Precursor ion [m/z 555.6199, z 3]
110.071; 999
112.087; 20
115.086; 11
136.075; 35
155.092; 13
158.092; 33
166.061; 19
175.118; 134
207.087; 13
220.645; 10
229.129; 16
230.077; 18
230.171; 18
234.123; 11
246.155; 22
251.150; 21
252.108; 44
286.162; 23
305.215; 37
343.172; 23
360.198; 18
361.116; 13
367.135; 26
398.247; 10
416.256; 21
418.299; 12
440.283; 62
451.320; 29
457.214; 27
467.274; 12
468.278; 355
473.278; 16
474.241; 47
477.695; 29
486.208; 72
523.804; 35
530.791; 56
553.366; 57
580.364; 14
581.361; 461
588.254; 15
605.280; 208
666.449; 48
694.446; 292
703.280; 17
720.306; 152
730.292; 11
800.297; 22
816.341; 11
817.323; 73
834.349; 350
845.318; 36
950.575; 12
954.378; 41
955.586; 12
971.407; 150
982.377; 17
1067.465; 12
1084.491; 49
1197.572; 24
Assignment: (tmtpro)-YLLHNDMNNAR
Conf.: almost certain
Competing matches: none
PTMs: a TMTpro tag on the N-terminus; Chemical formula: C65[13C]7H114N20[15N]2O21S; Monoisotopic mass: 1663.8425 Da; Precursor mass error: -2.8 ppm; Matched intensity: 92%; Backbone bonds with an ion: 10 of 10; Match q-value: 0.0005; From protein: COP9 signalosome complex subunit 8 (COPS8, Q99627); Position in protein: 44-54; Protein's organism: Homo sapiens; Specificity: one end was not made by the enzyme; Order not fixed by the main ion series: none
Assigned peaks:
* 110.071 = imm(H)
* 581.361 = b2
* 468.278 = b1
* 834.349 = y7
* 694.446 = b3
* 605.280 = y5
* 720.306 = y6
* 971.407 = y8
* 175.118 = y1
* 817.323 = y7-NH3
* 486.208 = y8++
* 440.283 = a1
* 553.366 = a2
* 530.791 = b6++
* 1084.491 = y9
* 666.449 = a3
* 474.241 = y4
* 252.108 = HN internal
* 954.378 = y8-NH3
* 305.215 = tag ion
* 136.075 = imm(Y)
* 158.092 = y1-NH3
* 477.695 = y8-NH3++
* 457.214 = y4-NH3
* 367.135 = HND internal
* 1197.572 = y10
* 343.172 = y3-NH3
* 246.155 = y2
* 251.150 = LH internal
* 416.256 = b4++
* 112.087 = imm(R-NH3)
* 230.077 = ND internal
* 360.198 = y3
* 703.280 = y6-NH3
* 473.278 = b5++
* 229.129 = y2-NH3
* 588.254 = y5-NH3
* 361.116 = NDM internal
* 1067.465 = y9-NH3
* 816.341 = y7-H2O

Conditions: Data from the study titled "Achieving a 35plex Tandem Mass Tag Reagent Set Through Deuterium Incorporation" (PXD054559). Source species: Homo sapiens. Experimental condition: material: cells. The enzyme used for digestion was trypsin. Fragmentation was done with HCD.